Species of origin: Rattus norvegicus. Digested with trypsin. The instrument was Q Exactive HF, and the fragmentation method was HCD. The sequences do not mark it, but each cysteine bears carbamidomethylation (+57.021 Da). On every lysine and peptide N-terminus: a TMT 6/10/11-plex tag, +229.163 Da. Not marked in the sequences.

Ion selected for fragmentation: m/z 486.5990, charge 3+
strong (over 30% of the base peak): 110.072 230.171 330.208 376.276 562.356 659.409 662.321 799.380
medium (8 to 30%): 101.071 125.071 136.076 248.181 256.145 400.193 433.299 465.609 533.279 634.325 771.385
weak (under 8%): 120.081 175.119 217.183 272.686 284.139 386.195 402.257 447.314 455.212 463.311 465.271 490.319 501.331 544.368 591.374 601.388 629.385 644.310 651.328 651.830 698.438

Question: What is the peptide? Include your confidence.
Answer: ESSEHPWK
Certainty: high, 99%

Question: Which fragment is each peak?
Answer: 110.072 [immonium H]; 230.171 [cleaved tag]; 256.145 [internal-PW-CO]; 284.139 [internal-PW]; 330.208 [y_3++]; 376.276 [y_1]; 400.193 [b_5++]; 533.279 [b_3]; 562.356 [y_2]; 634.325 [a_4]; 644.310 [b_4-H2O]; 659.409 [y_3]; 662.321 [b_4]; 771.385 [a_5]; 799.380 [b_5]
Probably co-isolated: ATVQQPGPAK, charge 3, m/z 485.63; its peaks: 402.257 [b_2]; 447.314 [y_2]; 544.368 [y_3]; 601.388 [y_4]; 629.385 [b_4]; 698.438 [y_5]